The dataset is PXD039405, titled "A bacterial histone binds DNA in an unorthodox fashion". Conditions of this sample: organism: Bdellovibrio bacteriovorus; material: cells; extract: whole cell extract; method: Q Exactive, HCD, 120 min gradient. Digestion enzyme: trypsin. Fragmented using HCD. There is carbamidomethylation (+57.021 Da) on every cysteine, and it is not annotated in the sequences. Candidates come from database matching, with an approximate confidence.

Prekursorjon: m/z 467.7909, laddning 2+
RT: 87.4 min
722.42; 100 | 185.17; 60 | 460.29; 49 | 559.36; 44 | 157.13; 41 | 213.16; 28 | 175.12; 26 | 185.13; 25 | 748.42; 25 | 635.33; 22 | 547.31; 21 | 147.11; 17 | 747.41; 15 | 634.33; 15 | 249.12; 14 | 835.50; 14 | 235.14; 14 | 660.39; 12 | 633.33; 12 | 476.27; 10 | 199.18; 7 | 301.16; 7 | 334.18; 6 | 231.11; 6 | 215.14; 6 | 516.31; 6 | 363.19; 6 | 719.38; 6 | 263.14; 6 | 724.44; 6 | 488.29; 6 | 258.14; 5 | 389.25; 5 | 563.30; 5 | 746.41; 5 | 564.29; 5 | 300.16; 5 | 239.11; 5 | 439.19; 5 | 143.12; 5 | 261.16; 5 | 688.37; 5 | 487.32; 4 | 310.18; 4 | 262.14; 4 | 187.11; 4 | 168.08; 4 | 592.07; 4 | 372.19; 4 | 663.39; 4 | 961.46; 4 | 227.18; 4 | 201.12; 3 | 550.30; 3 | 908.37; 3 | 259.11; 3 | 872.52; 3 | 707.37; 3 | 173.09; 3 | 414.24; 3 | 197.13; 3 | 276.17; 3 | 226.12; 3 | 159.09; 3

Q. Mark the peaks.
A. 175.12: y1 | 276.17: y2 | 389.25: y3 | 460.29: y4 | 559.36: y5 | 722.42: y6 | 835.50: y7 | 213.16: b2 | 185.17: a2 | 157.13: internal AL-28 | 185.13: internal AL | 197.13: internal LT-18 | 215.14: internal LT | 235.14: internal YV-28 | 263.14: internal YV

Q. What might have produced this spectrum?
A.
1. VLYVALTR [99%]